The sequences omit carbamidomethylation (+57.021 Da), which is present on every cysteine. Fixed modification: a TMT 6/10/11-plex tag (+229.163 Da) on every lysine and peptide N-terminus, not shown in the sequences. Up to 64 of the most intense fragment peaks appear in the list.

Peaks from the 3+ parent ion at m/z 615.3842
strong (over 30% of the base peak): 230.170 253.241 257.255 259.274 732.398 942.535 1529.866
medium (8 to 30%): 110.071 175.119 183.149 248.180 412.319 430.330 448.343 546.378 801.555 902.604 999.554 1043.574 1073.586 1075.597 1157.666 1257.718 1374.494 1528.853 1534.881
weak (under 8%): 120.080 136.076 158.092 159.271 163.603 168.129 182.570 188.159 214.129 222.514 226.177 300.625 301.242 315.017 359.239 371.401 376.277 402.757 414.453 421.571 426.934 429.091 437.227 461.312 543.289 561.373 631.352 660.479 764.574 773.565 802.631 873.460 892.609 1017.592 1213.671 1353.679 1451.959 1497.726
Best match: KTITPITANSALR
Confidence: high, 99%
Mods: only the fixed ones; Chemical formula: C76[13C]8H148N20[15N]2O23; Calculated mass: 1843.1297 Da; Explained intensity: 31%; Bond coverage: 7 of 12; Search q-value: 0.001; Protein match: RRM domain-containing protein (MGAL_10B048552, A0A8B6E7S3); Observed mass: 1843.131 Da; Stretches of unproven order: T2-I3, P5-I6, A8-S10, A11-L12
Peaks accounted for:
| m/z | ion |
|---|---|
| 175.119 | y1 |
| 359.239 | y3 |
| 631.352 | y6 |
| 732.398 | y7 |
| 942.535 | y9 |
| 1043.574 | y10 |
| 1257.718 | y12 |
| 801.555 | b3 |
| 902.604 | b4 |
| 158.092 | y1-17 |
| 543.289 | y5-17 |
| 660.479 | a2 |
| 773.565 | a3 |
| 230.170 | whole tag |

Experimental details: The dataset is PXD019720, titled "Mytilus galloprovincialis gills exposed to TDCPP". Species of origin: Mytilus galloprovincialis. Sample details: run type: fraction series; material: gills; mixed conditions: control, solvent control (acetone) and TDCPP 10 µg/L at 7 and 28 days; extract: high pH reversed-phase peptide fraction; fraction: fraction 8. The digest was prepared with trypsin. Run on LTQ Orbitrap Elite.